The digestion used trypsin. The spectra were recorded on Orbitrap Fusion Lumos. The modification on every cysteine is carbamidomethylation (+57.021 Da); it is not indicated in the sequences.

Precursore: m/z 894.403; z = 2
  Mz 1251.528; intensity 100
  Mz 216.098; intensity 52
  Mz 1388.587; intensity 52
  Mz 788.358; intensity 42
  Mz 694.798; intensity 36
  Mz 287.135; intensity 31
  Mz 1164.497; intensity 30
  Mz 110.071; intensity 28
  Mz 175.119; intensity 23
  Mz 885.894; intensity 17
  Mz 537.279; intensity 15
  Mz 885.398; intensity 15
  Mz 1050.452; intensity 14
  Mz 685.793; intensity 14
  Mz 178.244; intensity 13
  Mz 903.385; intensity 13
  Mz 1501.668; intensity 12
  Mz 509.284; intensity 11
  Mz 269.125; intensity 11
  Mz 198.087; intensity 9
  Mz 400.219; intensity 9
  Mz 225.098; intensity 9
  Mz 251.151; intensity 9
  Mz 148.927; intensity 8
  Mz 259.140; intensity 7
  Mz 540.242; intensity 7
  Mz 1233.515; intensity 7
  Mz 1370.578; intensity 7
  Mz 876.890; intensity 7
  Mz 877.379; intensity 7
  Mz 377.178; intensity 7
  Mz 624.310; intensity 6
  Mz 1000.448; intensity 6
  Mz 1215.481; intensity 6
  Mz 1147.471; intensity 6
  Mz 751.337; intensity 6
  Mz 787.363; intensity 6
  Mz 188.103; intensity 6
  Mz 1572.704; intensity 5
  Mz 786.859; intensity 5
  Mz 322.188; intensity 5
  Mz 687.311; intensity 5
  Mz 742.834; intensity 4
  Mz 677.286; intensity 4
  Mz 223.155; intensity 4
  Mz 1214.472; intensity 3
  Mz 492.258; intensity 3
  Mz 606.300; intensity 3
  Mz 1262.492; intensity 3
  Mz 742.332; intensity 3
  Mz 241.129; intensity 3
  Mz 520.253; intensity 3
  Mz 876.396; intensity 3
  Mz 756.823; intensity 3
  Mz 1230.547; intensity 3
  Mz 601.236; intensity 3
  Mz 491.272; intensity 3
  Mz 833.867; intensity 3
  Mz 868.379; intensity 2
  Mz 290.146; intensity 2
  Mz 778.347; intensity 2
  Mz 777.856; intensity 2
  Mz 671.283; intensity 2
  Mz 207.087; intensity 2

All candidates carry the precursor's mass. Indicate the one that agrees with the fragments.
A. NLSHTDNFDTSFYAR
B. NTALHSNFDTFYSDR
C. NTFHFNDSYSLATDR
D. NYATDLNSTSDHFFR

Choice B (NTALHSNFDTFYSDR). Matched b and y ions per candidate: 1 for A, 22 for B, 5 for C and 2 for D.

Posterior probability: 0.99
Identified fragments:
ion	m/z
y1	175.119
y2	290.146
y3	377.178
y4	540.242
y5	687.311
y6	788.358
y7	903.385
y8	1050.452
y9	1164.497
y10	1251.528
y11	1388.587
y11²⁺	694.798
y12	1501.668
y12²⁺	751.337
y13	1572.704
y13²⁺	786.859
b2	216.098
b3	287.135
b4	400.219
b5	537.279
b6	624.310
b9	1000.448
y9-NH3	1147.471
y10-H2O	1233.515
y11-H2O	1370.578
y11-H2O²⁺	685.793
y12-H2O²⁺	742.332
y13-H2O²⁺	777.856
y13-NH3²⁺	778.347
b2-H2O	198.087
b3-H2O	269.125
b5-NH3	520.253
b6-H2O	606.300
b11-H2O	1230.547
a2	188.103
a3	259.140
a5	509.284
p-H2O²⁺	885.398
p-NH3²⁺	885.894
internal HS-H2O	207.087
internal LH-CO	223.155
internal HS	225.098
internal LH	251.151
internal ALH	322.188
Imm-H	110.071
y12-H2O²⁺+i	742.834
y13²⁺+i	787.363